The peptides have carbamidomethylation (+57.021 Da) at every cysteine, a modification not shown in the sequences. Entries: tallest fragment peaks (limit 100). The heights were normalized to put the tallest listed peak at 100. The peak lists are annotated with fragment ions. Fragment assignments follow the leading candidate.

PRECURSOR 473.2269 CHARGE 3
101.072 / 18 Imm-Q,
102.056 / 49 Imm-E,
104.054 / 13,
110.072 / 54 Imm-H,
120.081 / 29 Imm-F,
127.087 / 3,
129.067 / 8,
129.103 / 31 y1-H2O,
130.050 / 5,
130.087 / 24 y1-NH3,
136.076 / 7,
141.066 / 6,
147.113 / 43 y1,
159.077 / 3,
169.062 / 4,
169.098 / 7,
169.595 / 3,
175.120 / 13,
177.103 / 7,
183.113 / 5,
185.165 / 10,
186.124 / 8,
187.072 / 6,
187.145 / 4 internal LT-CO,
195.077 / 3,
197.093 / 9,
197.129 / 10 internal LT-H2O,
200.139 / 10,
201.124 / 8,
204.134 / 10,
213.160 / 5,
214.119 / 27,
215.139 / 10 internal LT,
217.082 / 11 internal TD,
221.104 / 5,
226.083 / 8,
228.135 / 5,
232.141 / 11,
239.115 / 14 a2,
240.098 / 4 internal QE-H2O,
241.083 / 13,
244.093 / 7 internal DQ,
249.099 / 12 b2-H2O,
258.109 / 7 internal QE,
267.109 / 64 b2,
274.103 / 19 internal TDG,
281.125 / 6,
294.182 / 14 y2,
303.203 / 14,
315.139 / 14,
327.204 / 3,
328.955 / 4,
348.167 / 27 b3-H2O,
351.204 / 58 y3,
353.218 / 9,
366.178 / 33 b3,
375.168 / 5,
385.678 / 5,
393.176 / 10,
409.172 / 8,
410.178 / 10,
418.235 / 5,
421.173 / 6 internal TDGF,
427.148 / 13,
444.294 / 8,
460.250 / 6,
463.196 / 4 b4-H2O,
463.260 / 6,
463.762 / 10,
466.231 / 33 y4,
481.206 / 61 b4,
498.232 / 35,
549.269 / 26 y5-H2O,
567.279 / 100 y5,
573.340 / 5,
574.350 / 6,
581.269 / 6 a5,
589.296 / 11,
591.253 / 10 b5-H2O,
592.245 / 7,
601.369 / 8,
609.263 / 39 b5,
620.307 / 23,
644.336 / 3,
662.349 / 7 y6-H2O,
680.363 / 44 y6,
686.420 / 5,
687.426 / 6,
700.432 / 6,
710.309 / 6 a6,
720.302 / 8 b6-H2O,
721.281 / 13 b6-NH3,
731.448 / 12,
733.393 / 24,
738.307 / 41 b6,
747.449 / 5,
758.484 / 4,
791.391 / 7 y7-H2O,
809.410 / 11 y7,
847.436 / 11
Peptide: HEVDQELTDGFK 99%
Modifications: none | Molecular formula: C61H92N16O23 | Backbone bonds with an ion: 10 of 11 | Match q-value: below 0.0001 | Species: Mus musculus | Precursor neutral mass: 1416.659 Da
Further peaks fit a co-eluting peptide: VNLAMDVGK [z=2] - y2 204.134, b2 214.119, y3 303.203, b3 327.204, y6 620.307, y7 733.393, y8 847.436

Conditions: Species sampled: Mus musculus. Recorded for this sample: strain: A20; tumor type: B cell lymphoma; extract: membrane-enriched fraction. Proteins were digested with trypsin. Instrument = Q Exactive; fragmentation = HCD.